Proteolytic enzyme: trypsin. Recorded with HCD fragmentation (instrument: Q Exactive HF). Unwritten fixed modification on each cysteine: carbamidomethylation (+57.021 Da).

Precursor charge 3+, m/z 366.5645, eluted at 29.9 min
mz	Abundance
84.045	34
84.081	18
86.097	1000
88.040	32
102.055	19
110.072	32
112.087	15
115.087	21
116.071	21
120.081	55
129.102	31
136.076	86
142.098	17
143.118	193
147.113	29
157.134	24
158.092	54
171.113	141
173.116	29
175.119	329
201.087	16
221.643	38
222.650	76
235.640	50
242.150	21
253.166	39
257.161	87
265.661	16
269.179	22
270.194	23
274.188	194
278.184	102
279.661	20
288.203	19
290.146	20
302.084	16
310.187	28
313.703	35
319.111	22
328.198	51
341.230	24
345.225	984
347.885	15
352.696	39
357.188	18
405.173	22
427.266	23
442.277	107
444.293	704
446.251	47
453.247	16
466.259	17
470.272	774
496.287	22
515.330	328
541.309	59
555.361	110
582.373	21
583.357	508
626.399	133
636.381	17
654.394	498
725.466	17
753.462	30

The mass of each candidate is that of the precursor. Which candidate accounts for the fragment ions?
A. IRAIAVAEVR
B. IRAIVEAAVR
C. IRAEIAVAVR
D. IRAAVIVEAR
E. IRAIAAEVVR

IRAEIAVAVR, labeled C. The counts of b and y ions that match are 4 for A, 7 for B, 14 for C, 3 for D and 4 for E.

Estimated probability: 0.99
Peak annotations: [(84.045, "immonium E-H2O"), (86.097, "immonium L/I"), (102.055, "immonium E"), (112.087, "immonium R-NH3"), (143.118, "int. AV-CO"), (158.092, "y1-NH3"), (171.113, "int. AV"), (173.116, "y3^2"), (175.119, "y1"), (201.087, "int. AE"), (222.650, "y4^2"), (235.640, "b4^2"), (242.150, "int. AVA"), (253.166, "b2-NH3"), (257.161, "y2-NH3"), (270.194, "b2"), (274.188, "y2"), (328.198, "y3-NH3"), (341.230, "b3"), (345.225, "y3"), (357.188, "int. RAE"), (427.266, "y4-NH3"), (442.277, "a4"), (444.293, "y4"), (453.247, "b4-NH3"), (470.272, "b4"), (515.330, "y5"), (555.361, "a5"), (583.357, "b5"), (626.399, "a6"), (636.381, "b6-H2O"), (654.394, "b6"), (725.466, "a7"), (753.462, "b7")]